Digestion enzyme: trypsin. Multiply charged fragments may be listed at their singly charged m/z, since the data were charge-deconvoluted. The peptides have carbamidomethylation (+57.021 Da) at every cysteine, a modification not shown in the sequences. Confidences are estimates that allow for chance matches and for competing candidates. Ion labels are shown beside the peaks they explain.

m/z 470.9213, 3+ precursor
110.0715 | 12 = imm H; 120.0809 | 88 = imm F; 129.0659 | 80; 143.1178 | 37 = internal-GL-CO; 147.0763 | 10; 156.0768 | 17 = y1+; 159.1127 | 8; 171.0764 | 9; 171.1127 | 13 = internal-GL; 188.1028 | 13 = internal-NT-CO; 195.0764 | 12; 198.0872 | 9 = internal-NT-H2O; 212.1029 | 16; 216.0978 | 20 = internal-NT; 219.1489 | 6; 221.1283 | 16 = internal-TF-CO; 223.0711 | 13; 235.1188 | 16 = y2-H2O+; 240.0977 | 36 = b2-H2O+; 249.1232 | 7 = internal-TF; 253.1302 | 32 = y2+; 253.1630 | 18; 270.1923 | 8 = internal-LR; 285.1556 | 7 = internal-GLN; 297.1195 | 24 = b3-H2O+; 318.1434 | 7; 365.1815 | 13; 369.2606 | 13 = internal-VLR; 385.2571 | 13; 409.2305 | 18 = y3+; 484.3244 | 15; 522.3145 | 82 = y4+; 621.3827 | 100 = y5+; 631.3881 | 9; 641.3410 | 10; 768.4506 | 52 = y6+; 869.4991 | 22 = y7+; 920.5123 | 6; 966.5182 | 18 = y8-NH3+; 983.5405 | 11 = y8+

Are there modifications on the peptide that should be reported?
None to report.

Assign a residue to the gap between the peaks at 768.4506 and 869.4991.
Observed 101.0485, residue mass 101.0477, matched to threonine (T).

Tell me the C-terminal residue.
Histidine (H).

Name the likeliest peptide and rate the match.
EQGLNTFVLRPH (99%)

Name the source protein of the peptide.
AMP deaminase (LOC118275826, A0A9R0DQN1, Spodoptera frugiperda), residues 578 to 589; the same sequence is also encoded elsewhere (other genes: 6).

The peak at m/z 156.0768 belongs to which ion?
The peak at m/z 156.0768 is assigned to y1+, which represents the last residue (H), charge 1+.

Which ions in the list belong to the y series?
y1, y2, y3, y4, y5, y6, y7 and y8.

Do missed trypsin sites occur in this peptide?
No.